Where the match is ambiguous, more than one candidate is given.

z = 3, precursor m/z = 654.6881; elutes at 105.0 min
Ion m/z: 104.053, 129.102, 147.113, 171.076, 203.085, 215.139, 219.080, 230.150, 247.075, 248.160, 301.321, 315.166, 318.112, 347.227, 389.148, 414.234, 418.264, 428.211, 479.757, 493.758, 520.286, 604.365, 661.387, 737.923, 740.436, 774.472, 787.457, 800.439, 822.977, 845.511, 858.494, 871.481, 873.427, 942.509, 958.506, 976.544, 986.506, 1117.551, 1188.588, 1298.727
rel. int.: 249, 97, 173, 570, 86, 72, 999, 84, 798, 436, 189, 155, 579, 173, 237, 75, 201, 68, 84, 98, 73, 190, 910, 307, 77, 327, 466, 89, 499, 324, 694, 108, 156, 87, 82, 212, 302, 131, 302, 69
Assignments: 147.113 (y1 +K); 248.160 (y2 +T); 347.227 (y3 +V); 418.264 (y4 +A); 604.365 (y6 +SV); 661.387 (y7 +G); 774.472 (y8 +L); 845.511 (y9 +A); 976.544 (y10 +M); 737.923 (y14^2); 787.457 (y15^2 +V); 822.977 (y16^2 +A); 858.494 (y17^2 +A); 247.075 (b2 +DM); 318.112 (b3 +A); 389.148 (b4 +A); 873.427 (b8); 986.506 (b9 +L); 493.758 (b9^2); 1117.551 (b10 +M); 1188.588 (b11 +A); 129.102 (y1-H2O); 230.150 (y2-H2O); 428.211 (b8-H2O^2); 219.080 (a2); 958.506 (a9); 203.085 (internal MA); 215.139 (internal TL); 315.166 (internal GSVA); 104.053 (M immonium)
Best hit: DMAAVQRTLMALGSVAVTK
Assignment confidence: 0.99
Modified residues: none | Formula: C83H148N24O26S2 | Monoisotopic mass: 1961.0438 Da | Share of listed intensity explained: 87% | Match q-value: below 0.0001 | Source protein: Transgelin-3 (Tagln3, Q9R1Q8) | Location: 121-139 | Precursor neutral mass: 1961.042 Da

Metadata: Sample organism: Mus musculus. Sample conditions: strain: C57BL/10J; extract: SDS lysate, MED FASP LysC and trypsin digest. Protein digestion was performed with trypsin. Measured on Q Exactive HF (HCD).